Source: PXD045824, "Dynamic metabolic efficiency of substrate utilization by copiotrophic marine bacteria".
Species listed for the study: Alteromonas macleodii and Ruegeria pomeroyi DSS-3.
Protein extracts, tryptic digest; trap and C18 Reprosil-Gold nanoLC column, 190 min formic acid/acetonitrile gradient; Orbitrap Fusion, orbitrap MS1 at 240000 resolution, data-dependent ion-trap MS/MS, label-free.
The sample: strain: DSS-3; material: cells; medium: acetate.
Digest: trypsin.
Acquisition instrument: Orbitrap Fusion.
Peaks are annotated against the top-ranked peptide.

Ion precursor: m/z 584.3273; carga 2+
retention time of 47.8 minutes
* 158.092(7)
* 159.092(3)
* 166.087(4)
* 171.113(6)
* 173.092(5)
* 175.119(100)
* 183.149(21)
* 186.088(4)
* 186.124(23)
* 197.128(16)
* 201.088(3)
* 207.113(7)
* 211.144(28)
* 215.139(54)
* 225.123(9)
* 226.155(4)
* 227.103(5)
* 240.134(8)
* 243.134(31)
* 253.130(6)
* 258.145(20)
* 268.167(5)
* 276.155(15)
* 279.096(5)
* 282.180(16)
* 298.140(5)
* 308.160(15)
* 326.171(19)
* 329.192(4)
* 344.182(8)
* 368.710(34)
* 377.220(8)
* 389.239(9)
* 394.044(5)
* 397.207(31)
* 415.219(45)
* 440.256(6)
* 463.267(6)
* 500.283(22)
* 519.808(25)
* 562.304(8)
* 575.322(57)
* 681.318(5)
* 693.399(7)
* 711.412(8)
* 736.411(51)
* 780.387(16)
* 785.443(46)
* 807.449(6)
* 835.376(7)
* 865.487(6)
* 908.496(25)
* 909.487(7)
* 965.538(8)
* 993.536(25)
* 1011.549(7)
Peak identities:
y1 +R	175.12
y4 +PVE	500.28
y6^2+ +PR	377.22
y8^2+ +TA	463.27
y9^2+ +L	519.81
b2 +EL	243.13
b3 +T	344.18
b4 +A	415.22
b9	993.54
y1-NH3	158.09
y6-NH3	736.41
y6-NH3^2+	368.71
y7-NH3	807.45
y8-NH3	908.50
b2-H2O	225.12
b3-H2O	326.17
b4-H2O	397.21
a2	215.14
a9	965.54
p-H2O^2+	575.32
int(TA)	173.09
int(PV)	197.13
Call: ELTAPRPVER
Match probability: 0.99
Mods: none; Molecular formula: C50H86N16O16; Error: -0.6 ppm; Intensity explained: 63%; Bond coverage: 6 of 9; From protein: D-hydantoinase/dihydropyrimidinase (hydA, Q5LSI5); Taxon: Ruegeria pomeroyi; Measured neutral mass: 1166.640 Da; Order not shown by the fragments: P5-R6, P7-E9